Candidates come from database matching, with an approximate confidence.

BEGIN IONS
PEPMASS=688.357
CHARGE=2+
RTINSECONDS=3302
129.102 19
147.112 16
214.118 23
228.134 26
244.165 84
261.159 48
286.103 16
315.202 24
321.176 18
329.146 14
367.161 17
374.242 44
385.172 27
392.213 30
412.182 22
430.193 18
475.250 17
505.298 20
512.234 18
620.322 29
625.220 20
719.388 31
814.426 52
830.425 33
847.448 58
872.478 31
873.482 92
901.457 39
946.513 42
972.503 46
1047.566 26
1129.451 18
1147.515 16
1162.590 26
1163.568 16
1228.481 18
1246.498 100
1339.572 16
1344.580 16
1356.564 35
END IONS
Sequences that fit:
- VNDTVQVDIASSK, high, 99%
Modified residues: none
Elemental formula: C57H98N16O23
Theoretical neutral mass: 1374.6991 Da
Bond coverage: 10 of 12
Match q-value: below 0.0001
Observed mass: 1374.699 Da
Order not fixed by the main ion series: V1-N2
Peak annotations:
147.112 → y1
321.176 → y3
392.213 → y4
505.298 → y5
620.322 → y6
719.388 → y7
847.448 → y8
946.513 → y9
1047.566 → y10
1162.590 → y11
214.118 → b2
329.146 → b3
430.193 → b4
129.102 → y1-H2O
830.425 → y8-NH3
412.182 → b4-H2O
512.234 → b5-NH3

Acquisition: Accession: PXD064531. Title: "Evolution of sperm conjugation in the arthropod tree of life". Recorded for this sample: organism: Cuerna striata; material: spermatostyles (pooled from several males); extract: SDS-PAGE gel slice, in-gel tryptic digest; fraction: gel slice 2. For digestion, trypsin was used. The mass spectrometer used for acquisition was Orbitrap Fusion Lumos.